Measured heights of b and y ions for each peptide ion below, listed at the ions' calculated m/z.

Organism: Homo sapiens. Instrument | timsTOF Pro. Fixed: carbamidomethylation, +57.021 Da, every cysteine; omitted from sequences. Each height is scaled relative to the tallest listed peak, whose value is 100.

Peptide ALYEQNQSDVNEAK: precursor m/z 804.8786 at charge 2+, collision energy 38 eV
348.192 37 b3
560.304 100 y5
762.363 67 y7
890.421 43 y8
1004.464 35 y9
1132.523 43 y10
1148.522 77 b10
1261.566 57 y11
1262.565 43 b11

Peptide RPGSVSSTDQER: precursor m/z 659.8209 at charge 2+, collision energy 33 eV
432.220 64 y3
547.247 100 y4
772.395 79 b8
887.422 61 b9
1065.481 54 y10
1144.523 52 b11
1162.533 66 y11

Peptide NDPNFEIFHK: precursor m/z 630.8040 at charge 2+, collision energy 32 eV
284.172 35 y2
588.241 14 b5
673.367 67 y5
717.284 52 b6
820.435 65 y6
830.368 63 b7
934.478 100 y7
1031.531 98 y8
1114.495 64 b9

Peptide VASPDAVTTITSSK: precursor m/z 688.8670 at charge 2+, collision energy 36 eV
422.225 53 y4
535.309 81 y5
541.262 56 b6
636.356 58 y6
737.404 100 y7
741.378 84 b8
836.472 92 y8
907.509 53 y9
1022.536 49 y10
1119.589 65 y11
1206.621 41 y12
1277.658 31 y13

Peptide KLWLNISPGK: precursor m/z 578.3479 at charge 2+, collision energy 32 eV
388.219 71 y4
428.266 50 b3
501.303 42 y5
615.346 100 y6
655.393 38 b5
728.430 56 y7
768.477 43 b6
855.509 53 b7
914.509 76 y8
1009.583 36 b9
1027.594 52 y9

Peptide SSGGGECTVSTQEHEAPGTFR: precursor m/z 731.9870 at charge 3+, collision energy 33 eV
457.728 45 y8^2
475.178 71 b6
577.309 55 y5
635.209 50 b7
648.346 48 y6
680.318 41 y12^2
729.852 100 y13^2
736.257 31 b8
777.389 34 y7
780.376 40 y14^2
809.326 42 b16^2
835.325 20 b9
860.391 54 y15^2
914.448 53 y8
924.913 35 y16^2
936.887 50 b19^2
953.423 64 y17^2
981.934 44 y18^2
1010.421 36 b20^2
1010.445 43 y19^2
1053.961 24 y20^2
1171.549 35 y10
1272.597 11 y11
1359.629 34 y12

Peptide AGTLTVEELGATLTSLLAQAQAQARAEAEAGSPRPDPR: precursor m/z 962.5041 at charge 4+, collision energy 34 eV
272.172 52 y2
343.198 48 b4
543.314 47 b6
672.356 100 b7
801.399 46 b8
914.483 55 b9
952.496 52 y9
971.504 52 b10
1081.538 35 y10
1143.589 37 b12
1357.721 48 b14